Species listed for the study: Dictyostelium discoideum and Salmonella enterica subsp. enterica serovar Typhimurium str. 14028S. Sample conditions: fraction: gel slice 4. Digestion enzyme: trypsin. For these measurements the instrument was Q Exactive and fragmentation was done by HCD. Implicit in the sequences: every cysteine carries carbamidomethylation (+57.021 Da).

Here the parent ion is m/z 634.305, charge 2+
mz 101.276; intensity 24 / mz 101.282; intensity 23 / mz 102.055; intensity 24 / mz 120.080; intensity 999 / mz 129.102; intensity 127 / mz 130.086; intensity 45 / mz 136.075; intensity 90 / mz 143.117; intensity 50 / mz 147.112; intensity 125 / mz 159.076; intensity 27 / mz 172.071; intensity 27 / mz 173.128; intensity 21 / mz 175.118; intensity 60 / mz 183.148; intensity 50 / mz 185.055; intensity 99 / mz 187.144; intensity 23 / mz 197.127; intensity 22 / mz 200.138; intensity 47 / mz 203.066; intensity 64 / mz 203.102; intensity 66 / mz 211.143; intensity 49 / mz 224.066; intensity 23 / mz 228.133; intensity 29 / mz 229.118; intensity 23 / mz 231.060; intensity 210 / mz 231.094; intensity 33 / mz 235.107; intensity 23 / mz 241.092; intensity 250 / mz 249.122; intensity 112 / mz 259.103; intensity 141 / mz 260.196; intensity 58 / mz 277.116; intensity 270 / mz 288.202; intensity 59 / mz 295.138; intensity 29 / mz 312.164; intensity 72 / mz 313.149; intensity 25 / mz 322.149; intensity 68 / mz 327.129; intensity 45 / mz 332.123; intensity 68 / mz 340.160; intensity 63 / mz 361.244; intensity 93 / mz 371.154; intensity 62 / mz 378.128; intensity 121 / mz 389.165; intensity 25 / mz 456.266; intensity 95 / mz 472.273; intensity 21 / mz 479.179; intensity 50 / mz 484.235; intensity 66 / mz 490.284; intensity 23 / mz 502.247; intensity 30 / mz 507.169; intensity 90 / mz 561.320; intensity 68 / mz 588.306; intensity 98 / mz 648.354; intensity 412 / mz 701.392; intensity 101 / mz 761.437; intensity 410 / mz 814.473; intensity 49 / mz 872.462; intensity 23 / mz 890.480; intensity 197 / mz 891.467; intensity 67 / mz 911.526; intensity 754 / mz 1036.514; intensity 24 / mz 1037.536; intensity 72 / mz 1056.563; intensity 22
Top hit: DDFEISAETLK
Reliability: high
Modified residues: none
Share of listed intensity explained: 56%
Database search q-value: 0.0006
Protein: Ribosomal protein S18 (DDB_G0269762, Q55D72)
Position in protein: 269-279
Protein's organism: Dictyostelium discoideum
Observed mass: 1266.595 Da
Residues the ladder does not order: none
Ion assignments: 147.112 y1 | 260.196 y2 | 361.244 y3 | 490.284 y4 | 561.320 y5 | 648.354 y6 | 761.437 y7 | 890.480 y8 | 231.060 b2 | 378.128 b3 | 507.169 b4 | 129.102 y1-H2O | 130.086 y1-NH3 | 472.273 y4-H2O | 872.462 y8-H2O | 203.066 a2 | 479.179 a4 | 159.076 int SA | 203.102 int ET-CO | 231.094 int ET | 249.122 int FE-CO | 277.116 int FE | 389.165 int SAET | 102.055 Imm-E | 120.080 Imm-F